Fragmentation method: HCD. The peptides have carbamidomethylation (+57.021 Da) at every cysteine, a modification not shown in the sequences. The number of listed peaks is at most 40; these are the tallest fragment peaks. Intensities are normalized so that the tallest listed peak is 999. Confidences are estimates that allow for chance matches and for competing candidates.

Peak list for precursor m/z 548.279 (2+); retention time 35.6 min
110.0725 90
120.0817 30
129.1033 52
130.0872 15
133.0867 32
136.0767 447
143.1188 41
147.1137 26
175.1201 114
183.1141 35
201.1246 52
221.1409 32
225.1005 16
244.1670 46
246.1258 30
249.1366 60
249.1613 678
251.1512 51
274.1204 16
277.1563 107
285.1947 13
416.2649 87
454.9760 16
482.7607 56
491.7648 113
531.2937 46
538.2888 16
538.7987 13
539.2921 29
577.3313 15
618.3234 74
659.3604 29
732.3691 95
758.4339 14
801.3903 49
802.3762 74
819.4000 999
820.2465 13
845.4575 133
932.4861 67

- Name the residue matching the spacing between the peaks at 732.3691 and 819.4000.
  The residue matching the gap of 87.0309 is serine (S), residue mass 87.0320.

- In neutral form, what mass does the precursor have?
  1094.543 Da [(m/z − 1.00728) × 2].

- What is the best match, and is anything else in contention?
  YISNSDLQR, 0.99

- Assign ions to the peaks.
  y1 = 175.1201, y3 = 416.2649, y4 = 531.2937, y5 = 618.3234, y6 = 732.3691, y7 = 819.4000, y8 = 932.4861, b2 = 277.1563, y7-H2O = 801.3903, y7-NH3 = 802.3762, a2 = 249.1613, IS-H2O internal = 183.1141, IS internal = 201.1246, imm(Y) = 136.0767

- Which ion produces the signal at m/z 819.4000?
  m/z 819.4000 is y7: the last 7 residues (SNSDLQR), charge 1+.

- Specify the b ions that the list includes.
  b2.

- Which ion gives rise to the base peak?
  That's y7 at m/z 819.4000, in other words the last 7 residues (SNSDLQR), charge 1+.

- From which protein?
  Toll-like receptor 2 (TLR2, O60603), residues 66 to 74.